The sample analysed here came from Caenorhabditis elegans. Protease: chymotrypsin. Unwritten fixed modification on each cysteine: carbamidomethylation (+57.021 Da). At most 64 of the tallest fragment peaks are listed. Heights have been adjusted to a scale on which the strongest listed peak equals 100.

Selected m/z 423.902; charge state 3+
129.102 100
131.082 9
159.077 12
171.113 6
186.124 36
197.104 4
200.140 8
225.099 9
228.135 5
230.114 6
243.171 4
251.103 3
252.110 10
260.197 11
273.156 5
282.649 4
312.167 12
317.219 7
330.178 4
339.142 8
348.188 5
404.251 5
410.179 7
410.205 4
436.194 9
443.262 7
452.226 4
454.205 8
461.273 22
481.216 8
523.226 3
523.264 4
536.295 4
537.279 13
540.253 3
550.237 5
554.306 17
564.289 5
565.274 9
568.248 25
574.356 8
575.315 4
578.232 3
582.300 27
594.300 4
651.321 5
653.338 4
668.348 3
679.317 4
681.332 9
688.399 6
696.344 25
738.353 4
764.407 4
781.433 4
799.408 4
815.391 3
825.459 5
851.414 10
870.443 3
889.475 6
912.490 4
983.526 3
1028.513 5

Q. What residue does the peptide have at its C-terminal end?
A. Leucine or isoleucine, i.e. L/I.

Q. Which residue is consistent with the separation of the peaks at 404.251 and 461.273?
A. With a residue mass of 57.021, glycine (G) matches the gap of 57.022.

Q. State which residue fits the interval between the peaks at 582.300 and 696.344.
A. The gap comes to 114.044. The residue that fits is asparagine (N), residue mass 114.043.

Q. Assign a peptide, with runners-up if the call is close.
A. {"KSAASHNIGSGKL": "very strong"}

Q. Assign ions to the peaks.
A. 230.114 -> internal SAA; 243.171 -> y2-NH3; 260.197 -> y2; 273.156 -> internal SGK; 282.649 -> b6-H2O²⁺; 317.219 -> y3; 330.178 -> internal GSGK; 339.142 -> internal SHN; 404.251 -> y4; 410.179 -> internal ASHN; 443.262 -> y5-H2O; 452.226 -> internal SHNI; 461.273 -> y5; 554.306 -> a6; 564.289 -> b6-H2O; 565.274 -> b6-NH3; 574.356 -> y6; 582.300 -> b6; 668.348 -> a7; 679.317 -> b7-NH3; 688.399 -> y7; 696.344 -> b7; 825.459 -> y8; 912.490 -> y9; 983.526 -> y10